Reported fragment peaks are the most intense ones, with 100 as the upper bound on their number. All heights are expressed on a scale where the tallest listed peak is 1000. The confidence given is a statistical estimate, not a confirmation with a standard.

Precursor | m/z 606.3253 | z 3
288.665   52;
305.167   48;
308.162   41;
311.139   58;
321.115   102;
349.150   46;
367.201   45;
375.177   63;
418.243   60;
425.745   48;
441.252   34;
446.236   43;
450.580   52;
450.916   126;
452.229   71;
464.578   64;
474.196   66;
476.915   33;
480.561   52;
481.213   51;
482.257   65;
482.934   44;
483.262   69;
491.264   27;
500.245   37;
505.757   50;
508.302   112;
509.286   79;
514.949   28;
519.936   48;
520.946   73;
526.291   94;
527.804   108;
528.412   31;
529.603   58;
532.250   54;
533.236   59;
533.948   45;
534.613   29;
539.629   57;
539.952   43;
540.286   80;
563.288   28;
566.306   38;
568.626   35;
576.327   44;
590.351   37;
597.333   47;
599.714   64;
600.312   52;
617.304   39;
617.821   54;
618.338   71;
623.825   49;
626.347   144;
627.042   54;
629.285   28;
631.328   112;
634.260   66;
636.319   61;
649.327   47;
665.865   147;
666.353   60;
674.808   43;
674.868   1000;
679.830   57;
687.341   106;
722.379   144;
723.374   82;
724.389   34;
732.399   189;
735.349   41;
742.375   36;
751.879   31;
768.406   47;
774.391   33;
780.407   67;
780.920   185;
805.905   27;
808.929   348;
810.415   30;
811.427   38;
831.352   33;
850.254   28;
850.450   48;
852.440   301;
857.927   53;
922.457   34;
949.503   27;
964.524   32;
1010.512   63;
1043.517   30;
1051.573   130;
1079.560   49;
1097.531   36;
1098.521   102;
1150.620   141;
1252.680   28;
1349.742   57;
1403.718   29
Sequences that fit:
#1 LSGPNPTVSNKDVSVFR (prob. 99%)
Mods: none | Molecular formula: C79H129N23O26 | Monoisotopic mass: 1815.9479 Da | Matched intensity: 38% | Backbone bonds with an ion: 10 of 16 | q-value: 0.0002 | Measured neutral mass: 1815.954 Da | Residues the ladder does not order: P4-N5, D12-R17
Peak annotations:
  425.745 y7^2+
  491.264 y4-NH3
  600.312 parent-H2O^3+
  617.821 y11-NH3^2+
  626.347 y11^2+
  649.327 b7-H2O
  665.865 y12-H2O^2+
  666.353 y12-NH3^2+
  674.868 y12^2+
  722.379 y6
  723.374 y13-NH3^2+
  780.407 y14^2+
  808.929 y15^2+
  852.440 y16^2+
  964.524 y8
  1051.573 y9
  1150.620 y10

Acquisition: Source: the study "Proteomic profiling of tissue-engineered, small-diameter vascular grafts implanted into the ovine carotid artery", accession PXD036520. The sample derives from Ovis aries. Protein cleavage by trypsin. Spectra were acquired on timsTOF Pro.